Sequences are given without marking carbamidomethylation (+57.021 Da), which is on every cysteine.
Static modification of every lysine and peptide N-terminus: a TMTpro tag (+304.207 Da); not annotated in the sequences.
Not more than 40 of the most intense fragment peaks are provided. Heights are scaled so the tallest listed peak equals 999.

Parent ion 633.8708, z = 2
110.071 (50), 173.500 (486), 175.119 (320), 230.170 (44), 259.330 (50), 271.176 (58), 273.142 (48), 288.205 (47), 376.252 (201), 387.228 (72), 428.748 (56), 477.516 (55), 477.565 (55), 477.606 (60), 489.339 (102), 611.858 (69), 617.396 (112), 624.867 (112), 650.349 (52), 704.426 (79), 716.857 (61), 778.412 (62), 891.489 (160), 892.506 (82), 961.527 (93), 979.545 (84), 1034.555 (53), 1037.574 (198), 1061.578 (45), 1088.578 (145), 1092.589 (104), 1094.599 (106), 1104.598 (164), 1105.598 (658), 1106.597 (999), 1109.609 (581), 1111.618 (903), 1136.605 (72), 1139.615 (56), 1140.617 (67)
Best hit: AIQSSTSIR [almost certain, 99%]
PTMs: only the fixed ones | Calculated monoisotopic mass: 1265.7264 Da | Mass error: +0.5 ppm | Share of listed intensity explained: 23% | Cleavages seen: 7 of 8 | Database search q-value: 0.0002 | Protein: Cullin-4A (Cul4a, Q3TCH7) | Location: 72-80 | Measured neutral mass: 1265.727 Da | Stretches of unproven order: S5-T6
Peak assignments: y1+ 175.119, b1+ 376.252, y8+ 891.489, b3+ 617.396, prec-H2O++ 624.867, b2+ 489.339, b7-H2O+ 961.527, b7+ 979.545, b6+ 892.506, b4+ 704.426, y7+ 778.412, y2-NH3+ 271.176, y6+ 650.349, y2+ 288.205

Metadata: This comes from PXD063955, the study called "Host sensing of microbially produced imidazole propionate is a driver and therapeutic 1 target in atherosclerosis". Sample origin: Mus musculus. Digest: trypsin. Acquired on Orbitrap Fusion with HCD.